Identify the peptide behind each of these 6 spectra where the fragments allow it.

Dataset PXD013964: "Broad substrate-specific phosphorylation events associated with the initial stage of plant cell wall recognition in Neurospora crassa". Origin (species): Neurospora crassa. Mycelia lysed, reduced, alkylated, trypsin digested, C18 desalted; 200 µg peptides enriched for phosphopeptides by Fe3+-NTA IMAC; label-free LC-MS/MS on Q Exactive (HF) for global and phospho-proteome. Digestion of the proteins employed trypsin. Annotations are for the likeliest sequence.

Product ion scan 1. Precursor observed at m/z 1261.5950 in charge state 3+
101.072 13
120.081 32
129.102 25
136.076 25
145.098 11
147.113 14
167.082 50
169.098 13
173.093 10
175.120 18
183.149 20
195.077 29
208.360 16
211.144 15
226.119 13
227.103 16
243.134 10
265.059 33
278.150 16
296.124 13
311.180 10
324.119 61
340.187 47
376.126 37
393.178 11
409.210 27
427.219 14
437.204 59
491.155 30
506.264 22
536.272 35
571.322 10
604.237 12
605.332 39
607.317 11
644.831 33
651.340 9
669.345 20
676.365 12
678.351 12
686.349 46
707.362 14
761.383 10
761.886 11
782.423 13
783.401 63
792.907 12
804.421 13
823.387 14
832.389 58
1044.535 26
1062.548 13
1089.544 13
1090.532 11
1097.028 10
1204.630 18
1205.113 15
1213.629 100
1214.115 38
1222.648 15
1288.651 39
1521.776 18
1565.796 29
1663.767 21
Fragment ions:
- 147.113: y1
- 707.362: y7
- 1062.548: y10
- 1288.651: y12
- 644.831: y12(2+)
- 1663.767: y15
- 832.389: y15(2+)
- 173.093: b2
- 129.102: y1-H2O
- 1044.535: y10-H2O
- 686.349: y13-H3PO4(2+)
- 1565.796: y15-H3PO4
- 783.401: y15-H3PO4(2+)
- 823.387: y15-H2O(2+)
- 678.351: b7-H3PO4
- 145.098: a2
- 340.187: int(PEL)
- 376.126: int(PPT[Phospho])
- 427.219: int(PLES)
- 491.155: int(PS[Phospho]PE)
- 604.237: int(PS[Phospho]PEL)
- 669.345: int(PLESIE)
- 101.072: imm Q
- 120.081: imm F
Candidates:
1. TAPS[Phospho]PELVAQPLESIEIFDPPT[Phospho]PEAQRPSTTSSK at M+2	50%
2. TAPSPELVAQPLES[Phospho]IEIFDPPT[Phospho]PEAQRPSTTSSK at M+2	5%
Observed mass: 3781.763 Da (M+2 peak)

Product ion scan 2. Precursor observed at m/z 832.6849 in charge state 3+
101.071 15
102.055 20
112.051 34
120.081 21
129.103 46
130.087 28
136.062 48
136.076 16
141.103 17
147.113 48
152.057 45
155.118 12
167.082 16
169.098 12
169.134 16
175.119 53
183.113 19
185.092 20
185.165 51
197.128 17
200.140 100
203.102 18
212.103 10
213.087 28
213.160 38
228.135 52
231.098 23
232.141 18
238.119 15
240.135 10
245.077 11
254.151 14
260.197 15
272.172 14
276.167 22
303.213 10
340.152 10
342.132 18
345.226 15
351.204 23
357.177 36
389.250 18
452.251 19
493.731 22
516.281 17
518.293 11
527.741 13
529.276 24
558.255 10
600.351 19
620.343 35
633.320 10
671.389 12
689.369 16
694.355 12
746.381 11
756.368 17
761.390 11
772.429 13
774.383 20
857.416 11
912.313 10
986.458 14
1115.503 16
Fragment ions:
- 147.113: y1
- 351.204: y3
- 452.251: y4
- 620.343: y6
- 529.276: b4
- 774.383: b7
- 986.458: b9
- 493.731: b9(2+)
- 1115.503: b10
- 558.255: b10(2+)
- 129.103: y1-H2O
- 130.087: y1-NH3
- 689.369: y7-H3PO4
- 527.741: y10-H3PO4(2+)
- 756.368: b7-H2O
- 746.381: a7
- 342.132: int(PDE)
- 102.055: imm E
- 120.081: imm F
Candidates:
1. RKEDGTSPDELDS[Phospho]PTS[Phospho]PATGFK at M+1	65%
2. RKEDGTSPDELDSPT[Phospho]S[Phospho]PATGFK at M+1	20%
3. RKEDGTSPDELDS[Phospho]PT[Phospho]SPATGFK at M+1	5%
Source protein: mitogen-activated protein kinase (mik-1, V5ILP2)
Observed mass: 2495.033 Da (M+1 peak)

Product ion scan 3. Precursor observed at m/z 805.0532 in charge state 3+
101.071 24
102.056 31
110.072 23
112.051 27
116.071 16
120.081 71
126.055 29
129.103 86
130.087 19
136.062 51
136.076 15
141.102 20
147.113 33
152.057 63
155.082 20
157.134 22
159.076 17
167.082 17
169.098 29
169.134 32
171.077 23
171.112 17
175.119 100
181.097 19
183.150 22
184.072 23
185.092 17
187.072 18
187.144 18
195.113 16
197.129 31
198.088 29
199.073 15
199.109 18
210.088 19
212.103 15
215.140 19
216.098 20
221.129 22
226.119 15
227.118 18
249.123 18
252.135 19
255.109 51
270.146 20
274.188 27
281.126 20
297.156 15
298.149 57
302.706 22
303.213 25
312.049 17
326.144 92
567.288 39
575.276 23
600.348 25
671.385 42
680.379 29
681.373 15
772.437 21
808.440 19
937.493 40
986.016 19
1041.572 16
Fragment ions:
- 175.119: y1
- 303.213: y2
- 600.348: y5
- 671.385: y6
- 772.437: y7
- 157.134: a2
- 102.056: imm E
Candidates:
1. ALS[Phospho]LASTKGGSSDAENATAPAEKR at M+1	25%
2. ALSLAS[Phospho]TKGGSSDAENATAPAEKR at M+1	15%
3. ALSLASTKGGSS[Phospho]DAENATAPAEKR at M+1	5%
4. ALSLAST[Phospho]KGGSSDAENATAPAEKR at M+1	5%
Observed mass: 2412.138 Da (M+1 peak)

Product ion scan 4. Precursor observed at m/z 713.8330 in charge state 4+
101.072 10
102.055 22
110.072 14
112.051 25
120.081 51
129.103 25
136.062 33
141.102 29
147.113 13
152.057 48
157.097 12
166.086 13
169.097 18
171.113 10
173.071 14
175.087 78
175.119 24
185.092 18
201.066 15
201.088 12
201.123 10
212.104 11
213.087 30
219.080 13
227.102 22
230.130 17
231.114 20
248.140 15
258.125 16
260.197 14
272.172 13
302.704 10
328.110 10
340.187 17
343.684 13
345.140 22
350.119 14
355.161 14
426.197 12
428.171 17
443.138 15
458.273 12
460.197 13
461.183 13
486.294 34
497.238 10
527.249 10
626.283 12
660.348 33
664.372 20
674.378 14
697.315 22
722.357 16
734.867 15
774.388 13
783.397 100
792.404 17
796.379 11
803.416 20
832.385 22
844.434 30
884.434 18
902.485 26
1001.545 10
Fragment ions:
- 147.113: y1
- 260.197: y2
- 486.294: y4
- 674.378: y6
- 803.416: y7
- 902.485: y8
- 1001.545: y9
- 129.103: y1-H2O
- 169.097: b2-H3PO4
- 355.161: b4-H3PO4
- 426.197: b5-H3PO4
- 497.238: b6-H3PO4
- 626.283: b7-H3PO4
- 697.315: b8-H3PO4
- 796.379: b9-H3PO4
- 101.072: imm Q
- 102.055: imm E
Candidates:
1. S[Phospho]VADAAEAVETVAEPDSQVVESTPELK at M+1	99%
Mods: phosphorylation on S1
Source protein: Uncharacterized protein (NCU01283, V5IMD1)
Observed mass: 2851.303 Da (M+1 peak)

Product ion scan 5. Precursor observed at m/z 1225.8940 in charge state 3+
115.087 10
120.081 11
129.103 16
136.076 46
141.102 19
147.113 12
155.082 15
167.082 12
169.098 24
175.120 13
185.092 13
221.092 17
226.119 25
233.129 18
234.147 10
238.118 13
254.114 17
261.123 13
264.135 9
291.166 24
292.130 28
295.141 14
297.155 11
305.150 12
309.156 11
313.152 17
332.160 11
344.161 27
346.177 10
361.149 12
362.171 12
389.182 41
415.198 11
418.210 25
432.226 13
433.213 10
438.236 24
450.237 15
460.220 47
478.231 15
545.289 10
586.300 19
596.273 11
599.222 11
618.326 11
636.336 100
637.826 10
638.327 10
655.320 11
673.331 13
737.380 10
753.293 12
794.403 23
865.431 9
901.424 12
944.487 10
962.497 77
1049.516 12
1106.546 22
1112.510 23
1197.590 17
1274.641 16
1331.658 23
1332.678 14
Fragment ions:
- 147.113: y1
- 234.147: y2
- 291.166: y3
- 438.236: y4
- 636.336: y6
- 737.380: y7
- 794.403: y8
- 865.431: y9
- 962.497: y10
- 1049.516: y11
- 1106.546: y12
- 1274.641: y14
- 637.826: y14(2+)
- 1331.658: y15
- 478.231: b5
- 129.103: y1-H2O
- 618.326: y6-H2O
- 944.487: y10-H2O
- 169.098: b2-H2O
- 332.160: b3-H2O
- 389.182: b4-H2O
- 460.220: b5-H2O
- 450.237: a5
- 155.082: int(PG)
- 167.082: int(PS-H2O)
- 185.092: int(PS)
- 221.092: int(YG)
- 226.119: int(AGP)
- 233.129: int(YP-CO)
- 261.123: int(YP)
- 292.130: int(YGA)
- 297.155: int(AGPA)
- 313.152: int(PAGS)
- 344.161: int(PYT-H2O)
- 346.177: int(PTF)
- 362.171: int(PYT)
- 415.198: int(YPGP)
- 120.081: imm F
- 136.076: imm Y
- 638.327: y14(2+) M+1
Candidates:
1. SVYGAYPGPPSPAS[Phospho]PMPSSPYTAGPAGSPAGTPTFGSK at M+2	35%
2. SVYGAYPGPPS[Phospho]PASPMPSSPYTAGPAGSPAGTPTFGSK at M+2	20%
3. SVYGAYPGPPSPASPMPSS[Phospho]PYTAGPAGSPAGTPTFGSK at M+2	15%
Observed mass: 3674.660 Da (M+2 peak)

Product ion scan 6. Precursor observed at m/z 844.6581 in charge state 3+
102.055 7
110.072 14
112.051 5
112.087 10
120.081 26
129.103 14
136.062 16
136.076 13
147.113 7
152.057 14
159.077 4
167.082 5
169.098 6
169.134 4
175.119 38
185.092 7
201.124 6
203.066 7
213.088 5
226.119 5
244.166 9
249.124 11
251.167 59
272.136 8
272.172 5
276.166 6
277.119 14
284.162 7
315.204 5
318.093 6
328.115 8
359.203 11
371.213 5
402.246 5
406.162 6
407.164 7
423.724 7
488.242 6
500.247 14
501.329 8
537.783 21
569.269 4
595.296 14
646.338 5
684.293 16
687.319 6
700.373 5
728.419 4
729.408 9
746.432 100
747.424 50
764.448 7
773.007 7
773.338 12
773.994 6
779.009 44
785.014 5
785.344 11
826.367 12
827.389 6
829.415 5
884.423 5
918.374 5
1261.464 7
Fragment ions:
- 175.119: y1
- 501.329: y4
- 251.167: y4(2+)
- 359.203: y6(2+)
- 423.724: y7(2+)
- 488.242: y8(2+)
- 537.783: y9(2+)
- 595.296: y10(2+)
- 272.136: b2
- 500.247: b4
- 371.213: y3-NH3
- 700.373: y6-NH3
- 829.415: y7-NH3
- 687.319: y12-H3PO4(2+)
- 826.367: y14-H3PO4(2+)
- 569.269: b5-H3PO4
- 684.293: b6-H3PO4
- 102.055: imm E
- 112.087: imm R-NH3
- 136.076: imm Y
Candidates:
1. RDLDS[Phospho]DYDS[Phospho]DDVEETDIGRR at M+1	99%
Mods: phosphorylation on S5 and phosphorylation on S9
Source protein: Small nucleolar ribonucleoprotein complex subunit Utp14 (NCU07058, Q7S5V9)
Observed mass: 2530.952 Da (M+1 peak)